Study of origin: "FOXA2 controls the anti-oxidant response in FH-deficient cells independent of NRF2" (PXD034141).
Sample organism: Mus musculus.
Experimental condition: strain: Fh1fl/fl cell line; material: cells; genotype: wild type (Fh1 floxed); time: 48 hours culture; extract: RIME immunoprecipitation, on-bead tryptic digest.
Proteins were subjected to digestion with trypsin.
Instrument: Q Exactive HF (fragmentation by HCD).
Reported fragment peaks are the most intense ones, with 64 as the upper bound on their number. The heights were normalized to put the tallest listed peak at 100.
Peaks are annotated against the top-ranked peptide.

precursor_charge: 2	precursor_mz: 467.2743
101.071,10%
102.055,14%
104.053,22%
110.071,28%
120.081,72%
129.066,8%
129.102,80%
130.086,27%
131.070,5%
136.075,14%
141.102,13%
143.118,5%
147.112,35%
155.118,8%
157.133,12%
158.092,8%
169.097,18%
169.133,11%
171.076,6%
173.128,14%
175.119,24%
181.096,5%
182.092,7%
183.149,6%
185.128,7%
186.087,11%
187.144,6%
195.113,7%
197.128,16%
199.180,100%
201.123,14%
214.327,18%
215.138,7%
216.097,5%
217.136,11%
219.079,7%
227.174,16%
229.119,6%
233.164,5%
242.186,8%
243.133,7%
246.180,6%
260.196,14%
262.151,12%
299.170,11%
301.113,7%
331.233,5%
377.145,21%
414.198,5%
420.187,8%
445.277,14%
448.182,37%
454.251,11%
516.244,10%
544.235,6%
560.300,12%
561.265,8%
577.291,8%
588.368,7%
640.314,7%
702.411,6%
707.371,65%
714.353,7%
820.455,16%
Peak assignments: y1 +K = 147.112, y2 +I = 260.196, y3 +A = 331.233, y4 +N = 445.277, y5 +D = 560.300, y6 +F = 707.371, y7 +L = 820.455, b2 +IL = 227.174, y1-H2O = 129.102, y1-NH3 = 130.086, y2-H2O = 242.186, a2 = 199.180, int NAI = 299.170, int DNA = 301.113, int FDN = 377.145, int DNAI = 414.198, int FDNA = 448.182, imm. F = 120.081
Suggested sequence: ILFDNAIK
Confidence: firm
Error: +1.0 ppm; Matched intensity: 54%; Backbone bonds with an ion: 7 of 7; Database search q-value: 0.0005; From protein: Asparagine synthetase [glutamine-hydrolyzing] (Asns, Q61024); Protein positions: 237-244; Protein's organism: Mus musculus; Neutral mass: 932.534 Da